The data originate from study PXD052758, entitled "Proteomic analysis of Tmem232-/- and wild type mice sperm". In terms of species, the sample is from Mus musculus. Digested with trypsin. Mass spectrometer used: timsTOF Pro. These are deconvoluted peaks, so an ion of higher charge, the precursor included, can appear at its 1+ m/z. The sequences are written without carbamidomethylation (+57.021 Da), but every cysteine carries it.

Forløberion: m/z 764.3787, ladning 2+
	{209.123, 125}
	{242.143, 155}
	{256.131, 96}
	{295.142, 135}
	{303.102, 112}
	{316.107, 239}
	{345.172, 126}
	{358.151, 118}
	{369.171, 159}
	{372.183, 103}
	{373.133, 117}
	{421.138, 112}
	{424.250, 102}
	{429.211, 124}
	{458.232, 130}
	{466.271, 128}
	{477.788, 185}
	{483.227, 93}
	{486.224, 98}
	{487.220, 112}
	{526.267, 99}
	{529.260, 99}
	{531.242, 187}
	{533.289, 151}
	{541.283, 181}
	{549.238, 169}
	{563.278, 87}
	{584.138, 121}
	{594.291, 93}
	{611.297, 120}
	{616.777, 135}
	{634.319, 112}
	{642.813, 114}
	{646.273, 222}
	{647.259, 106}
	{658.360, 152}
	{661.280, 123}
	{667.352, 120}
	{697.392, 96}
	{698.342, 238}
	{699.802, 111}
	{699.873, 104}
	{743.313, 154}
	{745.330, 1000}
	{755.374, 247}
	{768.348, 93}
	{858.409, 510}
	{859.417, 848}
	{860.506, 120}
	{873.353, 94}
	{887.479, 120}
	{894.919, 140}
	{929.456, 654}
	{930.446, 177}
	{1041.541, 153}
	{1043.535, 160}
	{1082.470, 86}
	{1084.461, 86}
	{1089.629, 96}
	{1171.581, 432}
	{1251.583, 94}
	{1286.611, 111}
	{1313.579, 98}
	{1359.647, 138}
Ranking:
#1 GLADELALVDADTN[Ammonia-loss]K | likely
Observed mass: 1526.743 Da
Matched peaks:
	{209.123, 125} <n/a>
	{242.143, 155} <n/a>
	{256.131, 96} <n/a>
	{295.142, 135} <n/a>
	{303.102, 112} <n/a>
	{316.107, 239} <n/a>
	{345.172, 126} <y3>
	{358.151, 118} <n/a>
	{369.171, 159} <n/a>
	{372.183, 103} <n/a>
	{373.133, 117} <n/a>
	{421.138, 112} <n/a>
	{424.250, 102} <n/a>
	{429.211, 124} <n/a>
	{458.232, 130} <n/a>
	{466.271, 128} <n/a>
	{477.788, 185} <n/a>
	{483.227, 93} <n/a>
	{486.224, 98} <b5>
	{487.220, 112} <n/a>
	{526.267, 99} <n/a>
	{529.260, 99} <n/a>
	{531.242, 187} <y5>
	{533.289, 151} <n/a>
	{541.283, 181} <n/a>
	{549.238, 169} <n/a>
	{563.278, 87} <n/a>
	{584.138, 121} <n/a>
	{594.291, 93} <n/a>
	{611.297, 120} <n/a>
	{616.777, 135} <n/a>
	{634.319, 112} <n/a>
	{642.813, 114} <n/a>
	{646.273, 222} <y6>
	{647.259, 106} <n/a>
	{658.360, 152} <n/a>
	{661.280, 123} <n/a>
	{667.352, 120} <n/a>
	{697.392, 96} <n/a>
	{698.342, 238} <n/a>
	{699.802, 111} <n/a>
	{699.873, 104} <n/a>
	{743.313, 154} <n/a>
	{745.330, 1000} <y7>
	{755.374, 247} <parent-18^2+>
	{768.348, 93} <n/a>
	{858.409, 510} <y8>
	{859.417, 848} <n/a>
	{860.506, 120} <n/a>
	{873.353, 94} <n/a>
	{887.479, 120} <n/a>
	{894.919, 140} <n/a>
	{929.456, 654} <y9>
	{930.446, 177} <n/a>
	{1041.541, 153} <n/a>
	{1043.535, 160} <n/a>
	{1082.470, 86} <n/a>
	{1084.461, 86} <n/a>
	{1089.629, 96} <n/a>
	{1171.581, 432} <y11>
	{1251.583, 94} <n/a>
	{1286.611, 111} <y12>
	{1313.579, 98} <n/a>
	{1359.647, 138} <n/a>